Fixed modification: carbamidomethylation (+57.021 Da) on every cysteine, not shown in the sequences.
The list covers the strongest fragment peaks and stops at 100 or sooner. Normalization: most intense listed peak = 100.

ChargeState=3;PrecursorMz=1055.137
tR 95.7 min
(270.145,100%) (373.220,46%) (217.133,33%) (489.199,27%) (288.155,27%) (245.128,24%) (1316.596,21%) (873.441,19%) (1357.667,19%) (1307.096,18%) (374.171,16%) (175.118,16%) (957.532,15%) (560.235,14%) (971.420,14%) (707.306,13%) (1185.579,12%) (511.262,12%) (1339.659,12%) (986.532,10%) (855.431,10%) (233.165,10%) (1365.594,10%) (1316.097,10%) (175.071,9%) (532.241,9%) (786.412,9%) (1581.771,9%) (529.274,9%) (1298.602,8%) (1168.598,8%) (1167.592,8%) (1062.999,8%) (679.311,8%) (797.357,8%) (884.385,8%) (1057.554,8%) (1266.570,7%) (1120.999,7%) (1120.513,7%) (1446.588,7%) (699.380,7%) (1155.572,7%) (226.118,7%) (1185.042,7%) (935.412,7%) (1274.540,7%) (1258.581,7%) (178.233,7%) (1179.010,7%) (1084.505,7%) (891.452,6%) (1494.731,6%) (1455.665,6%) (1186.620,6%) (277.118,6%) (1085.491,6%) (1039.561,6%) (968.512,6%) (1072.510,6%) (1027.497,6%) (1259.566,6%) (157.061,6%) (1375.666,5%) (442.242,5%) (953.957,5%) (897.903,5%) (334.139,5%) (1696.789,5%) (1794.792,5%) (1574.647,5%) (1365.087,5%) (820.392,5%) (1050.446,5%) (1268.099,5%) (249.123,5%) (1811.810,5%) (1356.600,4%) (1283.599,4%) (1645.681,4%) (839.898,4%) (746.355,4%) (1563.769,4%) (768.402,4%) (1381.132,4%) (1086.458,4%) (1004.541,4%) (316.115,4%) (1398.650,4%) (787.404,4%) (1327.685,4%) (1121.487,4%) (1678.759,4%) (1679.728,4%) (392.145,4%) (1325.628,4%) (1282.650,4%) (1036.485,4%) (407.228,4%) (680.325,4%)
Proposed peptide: SSLFPFEDAFLDDSHGDQALSSGLSS(ph)PTR
Est. probability: 0.95
Next best: none found
Modified residues: phosphorylation on S26; Backbone bonds with an ion: 16 of 28; Protein match: Cytoplasmic polyadenylation element-binding protein 3 (Cpeb3, Q7TN99); Organism: Mus musculus; Neutral mass: 3162.389 Da; Order not fixed by the main ion series: P5-D8, F10-D12, S14-H15, Q18-A19, G23-S26, P27-T28
Matched peaks:
270.145  b3-H2O
373.220  y3
217.133  FP-CO internal
489.199  PFED internal
288.155  b3
245.128  FP internal
1316.596  y25-H3PO4²⁺ iso1
873.441  y9-H3PO4
1357.667  y14-H3PO4
374.171  PFE internal
175.118  y1
560.235  PFEDA internal
971.420  y9
707.306  PFEDAF internal
986.532  y10-H3PO4
1365.594  y25²⁺ iso1
1316.097  y25-H3PO4²⁺
175.071  b2
786.412  y8-H3PO4
1581.771  y16-H3PO4
529.274  y5-H3PO4
797.357  y7
884.385  y8
1057.554  y11-H3PO4
1266.570  y12-NH3
1120.999  y21²⁺
699.380  y7-H3PO4
1084.505  y10
1494.731  y15-H3PO4
1455.665  y14
277.118  FE internal
1085.491  y20²⁺
157.061  b2-H2O
442.242  y4-H3PO4
897.903  y17²⁺
334.139  DAF internal
1696.789  y17-H3PO4
1794.792  y17
1365.087  y25²⁺
249.123  FE-CO internal
1811.810  y18-H3PO4
1356.600  y25-NH3²⁺
1283.599  y12
316.115  EDA internal
1398.650  y13
1679.728  y16
392.145  FED internal
1036.485  y20-H3PO4²⁺

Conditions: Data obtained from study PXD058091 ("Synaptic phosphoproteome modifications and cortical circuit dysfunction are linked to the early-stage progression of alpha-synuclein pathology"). Sample from Mus musculus. Sample details: strain: C57; material: sensorimotor cortex homogenate; treatment: alpha-synuclein preformed fibrils; time: 3 months post-injection; extract: phosphopeptide enrichment (PolyMAC). Peptides were produced with trypsin as the protease. Recorded with HCD fragmentation (instrument: Orbitrap Fusion Lumos).